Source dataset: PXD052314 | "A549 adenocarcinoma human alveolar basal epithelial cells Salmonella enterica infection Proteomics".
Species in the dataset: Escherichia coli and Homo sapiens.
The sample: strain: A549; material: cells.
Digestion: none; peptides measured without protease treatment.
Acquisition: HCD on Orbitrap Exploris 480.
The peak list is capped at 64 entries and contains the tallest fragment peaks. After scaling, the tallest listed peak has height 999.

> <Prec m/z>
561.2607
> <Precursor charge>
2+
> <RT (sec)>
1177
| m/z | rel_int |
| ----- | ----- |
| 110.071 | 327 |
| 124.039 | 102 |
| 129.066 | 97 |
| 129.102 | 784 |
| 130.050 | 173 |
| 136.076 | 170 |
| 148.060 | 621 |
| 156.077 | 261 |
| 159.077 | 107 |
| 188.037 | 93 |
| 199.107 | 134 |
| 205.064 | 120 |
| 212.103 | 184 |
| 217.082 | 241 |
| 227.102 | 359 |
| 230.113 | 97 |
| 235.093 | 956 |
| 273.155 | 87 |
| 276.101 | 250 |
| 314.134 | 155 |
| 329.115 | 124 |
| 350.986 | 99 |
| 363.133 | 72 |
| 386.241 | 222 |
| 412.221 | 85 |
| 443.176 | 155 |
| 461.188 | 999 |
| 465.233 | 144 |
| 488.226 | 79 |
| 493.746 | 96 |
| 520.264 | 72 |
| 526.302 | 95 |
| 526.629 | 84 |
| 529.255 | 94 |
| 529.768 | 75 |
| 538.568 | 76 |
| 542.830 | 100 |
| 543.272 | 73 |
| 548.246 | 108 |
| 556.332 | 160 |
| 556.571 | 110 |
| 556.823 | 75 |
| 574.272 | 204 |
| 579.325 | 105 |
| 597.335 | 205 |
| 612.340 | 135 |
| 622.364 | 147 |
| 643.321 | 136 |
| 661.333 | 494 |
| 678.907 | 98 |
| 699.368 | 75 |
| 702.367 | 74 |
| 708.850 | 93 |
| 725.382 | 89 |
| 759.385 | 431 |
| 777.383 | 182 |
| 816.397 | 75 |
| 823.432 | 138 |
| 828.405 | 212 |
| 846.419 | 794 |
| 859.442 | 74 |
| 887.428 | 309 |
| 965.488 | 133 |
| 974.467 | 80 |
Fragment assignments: 129.07 [b2], 130.05 [y1-H2O], 148.06 [y1], 199.11 [internal PE-CO], 205.06 [internal GM[Oxidation]], 212.10 [b3-CH4SO], 217.08 [y2-H2O], 227.10 [internal PE], 235.09 [y2], 273.16 [internal SGK], 276.10 [b3], 314.13 [internal PES], 363.13 [b4], 386.24 [internal SGKL], 443.18 [y4-H2O], 461.19 [y4], 488.23 [y9-H2O++], 548.25 [b6], 574.27 [y5], 597.34 [b7-CH4SO], 643.32 [b7-H2O], 661.33 [b7], 702.37 [y6], 759.39 [y7], 823.43 [b9-CH4SO], 828.41 [y8-H2O], 846.42 [y8], 887.43 [b9], 974.47 [b10]
Proposed sequence: AGM[Oxidation]SGKLPESE
Match confidence: confident, 99%
Mods: oxidation on M3
Precursor error: -0.2 ppm
Bonds covered: 8 of 10
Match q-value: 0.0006
Source protein: Fatty acid synthase (FASN, P49327)
Taxon: Homo sapiens